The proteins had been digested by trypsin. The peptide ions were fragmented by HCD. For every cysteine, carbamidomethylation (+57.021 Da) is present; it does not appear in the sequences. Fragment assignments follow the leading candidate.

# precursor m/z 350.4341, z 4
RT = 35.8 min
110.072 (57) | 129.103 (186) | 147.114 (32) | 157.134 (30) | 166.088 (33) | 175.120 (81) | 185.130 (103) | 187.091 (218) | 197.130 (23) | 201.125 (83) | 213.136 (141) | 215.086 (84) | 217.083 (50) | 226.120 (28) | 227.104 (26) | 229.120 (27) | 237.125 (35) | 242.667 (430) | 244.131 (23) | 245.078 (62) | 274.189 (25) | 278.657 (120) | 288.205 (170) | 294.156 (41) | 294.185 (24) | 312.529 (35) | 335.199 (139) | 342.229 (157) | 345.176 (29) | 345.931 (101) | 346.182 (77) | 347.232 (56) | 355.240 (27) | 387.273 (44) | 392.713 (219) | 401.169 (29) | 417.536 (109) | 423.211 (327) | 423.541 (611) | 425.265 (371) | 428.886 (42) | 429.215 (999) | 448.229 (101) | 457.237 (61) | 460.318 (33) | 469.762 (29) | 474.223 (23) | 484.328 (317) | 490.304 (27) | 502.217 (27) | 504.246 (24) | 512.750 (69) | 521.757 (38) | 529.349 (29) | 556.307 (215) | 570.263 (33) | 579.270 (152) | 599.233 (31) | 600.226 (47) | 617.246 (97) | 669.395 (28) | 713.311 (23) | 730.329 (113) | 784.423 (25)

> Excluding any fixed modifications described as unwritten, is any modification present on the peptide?
Yes, list deamidation on Q5.

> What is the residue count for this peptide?
11 residues long.

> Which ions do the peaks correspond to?
110.072 immonium H
175.120 y1+
201.125 int DL-CO
213.136 y3++
217.083 int DE-CO
229.120 int DL
244.131 int KD
245.078 int DE
278.657 y4++
288.205 y2+
335.199 y5++
345.931 parent-H2O++++
346.182 parent-H2O++++ isotope
392.713 y6++
425.265 y3+
429.215 y10+++
448.229 y7-H2O++
457.237 y7++
502.217 int KDEQ(+0.98)
512.750 y8-H2O++
521.757 y8++
556.307 y4+
570.263 y9-H2O++
579.270 y9++
669.395 y5+
730.329 b6+
784.423 y6+

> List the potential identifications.
IKDEQ(+0.98)DLMHIR
P(correct): 0.99
Next best: none close